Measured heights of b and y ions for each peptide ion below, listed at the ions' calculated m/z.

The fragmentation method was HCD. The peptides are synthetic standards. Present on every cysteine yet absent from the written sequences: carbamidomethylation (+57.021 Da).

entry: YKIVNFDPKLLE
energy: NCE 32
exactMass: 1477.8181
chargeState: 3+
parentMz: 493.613
599.376[1.00] (y5)
148.060[0.49] (y1)
292.166[0.26] (b2)
405.250[0.21] (b3)
504.318[0.18] (b4)
300.192[0.16] (y5 2+)
880.456[0.15] (b7)
618.361[0.15] (b5)
714.403[0.09] (y6)
261.145[0.08] (y2)
502.324[0.07] (y4)
765.429[0.06] (b6)
374.229[0.04] (y3)
609.848[0.03] (b10 2+)
309.684[0.03] (b5 2+)
383.218[0.02] (b6 2+)
1105.604[0.02] (b9)
440.732[0.02] (b7 2+)
658.385[0.02] (y11 2+)
$$$$

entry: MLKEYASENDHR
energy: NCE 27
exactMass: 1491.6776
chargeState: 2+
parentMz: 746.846
624.784[1.00] (y10 2+)
312.178[0.92] (y2)
991.423[0.69] (y8)
1120.465[0.64] (y9)
828.359[0.52] (y7)
502.269[0.50] (b4)
757.322[0.39] (y6)
736.370[0.18] (b6)
1181.514[0.16] (b10)
541.248[0.14] (y4)
681.326[0.12] (y11 2+)
1248.560[0.12] (y10)
175.119[0.10] (y1)
$$$$

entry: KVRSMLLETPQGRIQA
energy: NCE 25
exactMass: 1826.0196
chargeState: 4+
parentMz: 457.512
529.805[1.00] (b9 2+)
385.219[0.54] (y7 2+)
544.320[0.52] (y5)
479.281[0.48] (b8 2+)
672.379[0.18] (y6)
414.760[0.17] (b7 2+)
579.998[0.10] (b15 3+)
769.432[0.09] (y7)
537.312[0.08] (b14 3+)
499.617[0.06] (b13 3+)
578.331[0.05] (b10 2+)
358.218[0.04] (b6 2+)
715.428[0.03] (b6)
385.890[0.03] (b10 3+)
957.555[0.03] (b8)
487.299[0.03] (y4)
642.361[0.02] (b11 2+)
428.576[0.02] (b11 3+)
828.512[0.02] (b7)
1058.603[0.02] (b9)
353.539[0.02] (b9 3+)
435.743[0.01] (y8 2+)
218.114[0.01] (y2)
319.857[0.01] (b8 3+)
272.664[0.01] (y5 2+)
$$$$

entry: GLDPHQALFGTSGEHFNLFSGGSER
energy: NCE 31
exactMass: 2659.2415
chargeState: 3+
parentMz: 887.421
966.464[1.00] (y9)
1113.532[0.88] (y10)
739.337[0.80] (y7)
592.269[0.57] (y6)
1006.977[0.57] (y19 2+)
914.916[0.48] (y17 2+)
852.421[0.46] (y8)
625.799[0.39] (y11 2+)
841.382[0.35] (y16 2+)
971.458[0.33] (y18 2+)
1071.006[0.30] (y20 2+)
175.119[0.30] (y1)
762.347[0.30] (y14 2+)
1250.591[0.26] (y11)
505.237[0.25] (y5)
719.347[0.25] (b7)
648.310[0.24] (b6)
520.251[0.19] (b5)
832.431[0.18] (b8)
171.113[0.18] (b2)
286.140[0.15] (b3)
774.365[0.15] (b15 2+)
1139.535[0.11] (y21 2+)
1410.665[0.11] (b14)
979.500[0.11] (b9)
718.831[0.10] (y13 2+)
812.871[0.10] (y15 2+)
904.921[0.09] (b17 2+)
1436.655[0.08] (y13)
1523.687[0.08] (y14)
1681.756[0.08] (y16)
383.193[0.06] (b4)
847.900[0.06] (b16 2+)
705.836[0.06] (b14 2+)
1188.062[0.06] (y22 2+)
448.215[0.05] (y4)
961.463[0.05] (b18 2+)
1036.521[0.05] (b10)
1137.569[0.04] (b11)
1379.634[0.03] (y12)
1828.825[0.03] (y17)
690.321[0.03] (y12 2+)
391.194[0.03] (y3)
304.162[0.03] (y2)
1281.622[0.03] (b13)
1941.909[0.02] (y18)
$$$$

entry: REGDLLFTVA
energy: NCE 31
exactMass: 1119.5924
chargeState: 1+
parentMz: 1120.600
458.199[1.00] (b4)
1031.552[0.15] (b9)
684.367[0.09] (b6)
286.151[0.06] (b2)
571.283[0.05] (b5)
831.436[0.05] (b7)
932.484[0.05] (b8)
343.172[0.04] (b3)
$$$$

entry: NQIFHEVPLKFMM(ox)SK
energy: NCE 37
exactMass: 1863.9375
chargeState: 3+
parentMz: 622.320
243.109[1.00] (b2)
997.521[0.69] (y8)
659.289[0.42] (y5)
769.363[0.40] (b6)
787.384[0.37] (y6)
356.193[0.35] (b3)
512.221[0.27] (y4)
868.431[0.26] (b7)
499.264[0.23] (y8 2+)
381.180[0.23] (y3)
681.849[0.23] (y11 2+)
234.145[0.20] (y2)
147.113[0.20] (y1)
1096.589[0.17] (y9)
900.468[0.13] (y7)
640.320[0.13] (b5)
755.383[0.10] (y12 2+)
385.185[0.09] (b6 2+)
1225.632[0.09] (y10)
548.798[0.04] (y9 2+)
394.196[0.04] (y6 2+)
613.320[0.04] (y10 2+)
811.925[0.04] (y13 2+)
503.261[0.04] (b4)
$$$$

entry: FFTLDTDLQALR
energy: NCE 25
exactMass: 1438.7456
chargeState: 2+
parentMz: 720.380
931.484[1.00] (y8)
1145.616[0.99] (y10)
295.144[0.62] (b2)
1044.568[0.51] (y9)
396.192[0.47] (b3)
816.457[0.42] (y7)
715.410[0.21] (y6)
600.383[0.17] (y5)
359.240[0.16] (y3)
487.299[0.15] (y4)
573.312[0.15] (y10 2+)
175.119[0.11] (y1)
624.303[0.08] (b5)
288.203[0.07] (y2)
646.846[0.07] (y11 2+)
509.276[0.04] (b4)
1292.684[0.04] (y11)
522.788[0.03] (y9 2+)
725.350[0.02] (b6)
840.377[0.02] (b7)
953.461[0.02] (b8)
1081.520[0.01] (b9)
1152.557[0.01] (b10)
466.246[0.01] (y8 2+)
1265.641[0.01] (b11)
$$$$

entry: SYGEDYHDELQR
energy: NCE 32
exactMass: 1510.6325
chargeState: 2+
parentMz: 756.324
175.119[1.00] (y1)
797.390[0.94] (y6)
1261.544[0.91] (y10)
251.103[0.85] (b2)
960.453[0.67] (y7)
660.331[0.66] (y5)
1075.480[0.65] (y8)
545.304[0.64] (y4)
631.276[0.62] (y10 2+)
1204.523[0.52] (y9)
$$$$

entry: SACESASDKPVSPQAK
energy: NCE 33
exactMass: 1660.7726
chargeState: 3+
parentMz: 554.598
752.359[1.00] (y14 2+)
726.414[0.69] (y7)
607.822[0.58] (y12 2+)
672.344[0.49] (y13 2+)
159.076[0.40] (b2)
443.261[0.29] (y4)
363.711[0.22] (y7 2+)
530.293[0.21] (y5)
564.306[0.15] (y11 2+)
218.150[0.11] (y2)
319.107[0.10] (b3)
854.509[0.10] (y8)
528.788[0.09] (y10 2+)
787.878[0.09] (y15 2+)
1056.568[0.09] (y10)
147.113[0.09] (y1)
629.362[0.07] (y6)
448.150[0.06] (b4)
427.758[0.06] (y8 2+)
969.536[0.06] (y9)
1214.638[0.05] (y12)
1127.605[0.04] (y11)
535.182[0.04] (b5)
$$$$

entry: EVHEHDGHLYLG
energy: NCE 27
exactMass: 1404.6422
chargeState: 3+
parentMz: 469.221
471.197[1.00] (b8 2+)
527.739[1.00] (b9 2+)
609.270[0.49] (b10 2+)
189.123[0.44] (y2)
495.220[0.13] (b4)
248.114[0.13] (b4 2+)
659.351[0.11] (y6)
941.386[0.08] (b8)
638.807[0.07] (y11 2+)
665.812[0.05] (b11 2+)
774.378[0.05] (y7)
$$$$

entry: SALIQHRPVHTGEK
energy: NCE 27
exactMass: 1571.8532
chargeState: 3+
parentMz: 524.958
707.899[1.00] (y12 2+)
651.357[0.87] (y11 2+)
594.815[0.55] (y10 2+)
530.786[0.29] (y9 2+)
159.076[0.22] (b2)
272.160[0.22] (b3)
713.881[0.18] (b13 2+)
403.735[0.10] (b7 2+)
743.418[0.10] (y13 2+)
767.405[0.09] (y7)
462.257[0.09] (y8 2+)
147.113[0.07] (y1)
434.225[0.05] (y4)
385.245[0.04] (b4)
384.206[0.04] (y7 2+)
570.325[0.03] (b10 2+)
333.177[0.02] (y3)
649.360[0.02] (b12 2+)
571.283[0.02] (y5)
650.362[0.02] (b6)
806.463[0.02] (b7)
670.352[0.02] (y6)
513.303[0.02] (b5)
276.155[0.01] (y2)
620.849[0.01] (b11 2+)
1060.565[0.01] (y9)
501.796[0.01] (b9 2+)
923.506[0.01] (y8)
$$$$

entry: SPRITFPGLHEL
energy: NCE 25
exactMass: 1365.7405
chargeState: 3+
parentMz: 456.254
333.184[1.00] (y6 2+)
665.362[0.87] (y6)
702.393[0.58] (b6)
555.325[0.53] (b5)
568.309[0.20] (y5)
278.166[0.09] (b5 2+)
398.203[0.08] (y3)
511.287[0.06] (y4)
132.102[0.04] (y1)
454.277[0.04] (b4)
351.700[0.04] (b6 2+)
406.719[0.03] (y7 2+)
812.430[0.02] (y7)
640.362[0.02] (y11 2+)
341.193[0.01] (b3)
591.835[0.01] (y10 2+)
400.227[0.01] (b7 2+)
261.145[0.01] (y2)
553.809[0.01] (b10 2+)
227.642[0.01] (b4 2+)
$$$$

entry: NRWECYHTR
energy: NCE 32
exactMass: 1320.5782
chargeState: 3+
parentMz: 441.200
413.226[1.00] (y3)
586.273[0.72] (b4)
276.167[0.65] (y2)
576.289[0.38] (y4)
207.116[0.31] (y3 2+)
175.119[0.30] (y1)
746.304[0.27] (b5)
271.151[0.26] (b2)
457.231[0.21] (b3)
736.320[0.17] (y5)
909.367[0.09] (b6)
288.648[0.09] (y4 2+)
293.640[0.07] (b4 2+)
604.275[0.07] (y8 2+)
368.663[0.07] (y5 2+)
865.362[0.04] (y6)
526.224[0.03] (y7 2+)
373.656[0.02] (b5 2+)
433.185[0.02] (y6 2+)
523.717[0.02] (b7 2+)
229.119[0.02] (b3 2+)
1051.441[0.01] (y7)
$$$$

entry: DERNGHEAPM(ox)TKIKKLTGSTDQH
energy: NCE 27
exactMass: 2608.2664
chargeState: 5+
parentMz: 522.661
156.077[1.00] (y1)
355.154[0.58] (b6 2+)
644.263[0.56] (y6)
284.135[0.51] (y2)
455.194[0.46] (b8 2+)
419.676[0.43] (b7 2+)
634.331[0.40] (y17 3+)
622.328[0.29] (b16 3+)
567.638[0.26] (y15 3+)
591.317[0.21] (y16 3+)
776.053[0.20] (b21 3+)
745.311[0.16] (y7)
587.242[0.16] (y5)
577.238[0.13] (b10 2+)
584.633[0.12] (b15 3+)
572.242[0.12] (b5)
557.796[0.12] (y10 2+)
373.159[0.11] (y7 2+)
909.381[0.09] (b8)
656.011[0.08] (b17 3+)
627.762[0.07] (b11 2+)
399.162[0.07] (y3)
493.749[0.07] (y9 2+)
541.935[0.06] (b14 3+)
858.395[0.05] (y8)
499.237[0.05] (b13 3+)
245.077[0.04] (b2)
294.125[0.04] (y5 2+)
$$$$